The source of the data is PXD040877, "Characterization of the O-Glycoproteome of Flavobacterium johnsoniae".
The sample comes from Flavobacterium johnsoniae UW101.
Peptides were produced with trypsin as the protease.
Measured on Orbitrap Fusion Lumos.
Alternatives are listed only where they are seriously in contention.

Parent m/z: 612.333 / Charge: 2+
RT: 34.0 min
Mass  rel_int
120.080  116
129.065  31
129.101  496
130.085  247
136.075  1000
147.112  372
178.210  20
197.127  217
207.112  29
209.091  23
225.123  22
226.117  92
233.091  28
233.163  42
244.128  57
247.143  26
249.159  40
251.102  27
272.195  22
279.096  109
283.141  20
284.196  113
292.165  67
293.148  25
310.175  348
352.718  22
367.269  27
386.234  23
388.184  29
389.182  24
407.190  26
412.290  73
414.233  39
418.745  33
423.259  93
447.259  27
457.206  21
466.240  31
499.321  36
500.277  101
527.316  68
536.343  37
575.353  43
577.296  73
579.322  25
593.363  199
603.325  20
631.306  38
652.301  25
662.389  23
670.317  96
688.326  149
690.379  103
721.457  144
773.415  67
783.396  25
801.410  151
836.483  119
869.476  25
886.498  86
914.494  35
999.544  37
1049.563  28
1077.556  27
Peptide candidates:
  [-17.0265]-QIYDKGLLYK, probability 0.99
Modifications: cyclisation to pyroglutamate on the N-terminus; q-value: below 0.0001; From protein: Isoleucine--tRNA ligase (ileS, A5FM29); Location: 167-176; Species: Flavobacterium johnsoniae; Neutral mass: 1222.651 Da; Residues whose order the peaks leave open: Q1-I2
Labelled peaks: {"y1": 147.11, "y2": 310.18, "y3": 423.26, "y4": 536.34, "y5": 593.36, "y6": 721.46, "y7": 836.48, "y7^2": 418.75, "y8": 999.54, "y8^2": 500.28, "b2": 225.12, "b3": 388.18, "b5": 631.31, "b6": 688.33, "b7": 801.41, "b8": 914.49, "b9": 1077.56, "y1-H2O": 129.10, "y1-NH3": 130.09, "y2-H2O": 292.17, "y2-NH3": 293.15, "y6-NH3^2": 352.72, "b2-H2O": 207.11, "b6-H2O": 670.32, "b7-H2O": 783.40, "a2": 197.13, "a7": 773.42, "a8": 886.50, "a9": 1049.56, "precursor-H2O^2": 603.33, "int(DK)": 244.13, "int(YD-CO)": 251.10, "int(YD)": 279.10, "int(GLL)": 284.20, "int(YDK)": 407.19, "int(KGLL)": 412.29, "int(DKGL)": 414.23, "int(GLLY)": 447.26, "Y immonium": 136.08}